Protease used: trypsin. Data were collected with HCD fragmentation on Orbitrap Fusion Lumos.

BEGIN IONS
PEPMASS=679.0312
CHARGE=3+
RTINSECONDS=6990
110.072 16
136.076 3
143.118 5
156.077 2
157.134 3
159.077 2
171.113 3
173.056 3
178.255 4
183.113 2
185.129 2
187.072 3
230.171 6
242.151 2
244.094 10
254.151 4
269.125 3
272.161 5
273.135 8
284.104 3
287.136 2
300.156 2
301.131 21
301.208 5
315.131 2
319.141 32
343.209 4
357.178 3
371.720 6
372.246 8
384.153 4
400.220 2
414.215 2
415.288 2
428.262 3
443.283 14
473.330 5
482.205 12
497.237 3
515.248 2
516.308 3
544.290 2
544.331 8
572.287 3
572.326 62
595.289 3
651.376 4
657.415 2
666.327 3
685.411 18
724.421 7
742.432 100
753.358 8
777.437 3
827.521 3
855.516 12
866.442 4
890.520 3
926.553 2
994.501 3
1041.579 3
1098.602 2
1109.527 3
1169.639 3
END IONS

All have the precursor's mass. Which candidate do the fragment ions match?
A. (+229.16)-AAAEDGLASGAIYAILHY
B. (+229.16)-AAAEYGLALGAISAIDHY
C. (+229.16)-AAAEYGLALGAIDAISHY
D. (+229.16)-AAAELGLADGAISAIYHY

D

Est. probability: 99%
Fragment assignments: immonium H 110.072, immonium Y 136.076, int. LG-28 143.118, int. LA-28 157.134, int. SA 159.077, int. LG 171.113, int. DG 173.056, int. LA 185.129, int. AD 187.072, cleaved tag 230.171, int. GLA 242.151, int. ADG 244.094, int. AIS-18 254.151, int. AIS 272.161, int. ELG 300.156, y(2)-18 301.131, b(1) 301.208, int. ADGA 315.131, y(2) 319.141, int. GLAD 357.178, b(2) 372.246, int. IYH 414.215, a(3) 415.288, b(3) 443.283, y(3) 482.205, a(4) 544.331, b(4) 572.326, y(4) 595.289, a(5) 657.415, y(5) 666.327, b(5) 685.411, b(6)-18 724.421, b(6) 742.432, y(6) 753.358, a(7) 827.521, b(7) 855.516, y(7) 866.442, b(8) 926.553, y(9) 994.501, b(9) 1041.579, b(10) 1098.602, y(10) 1109.527, b(11) 1169.639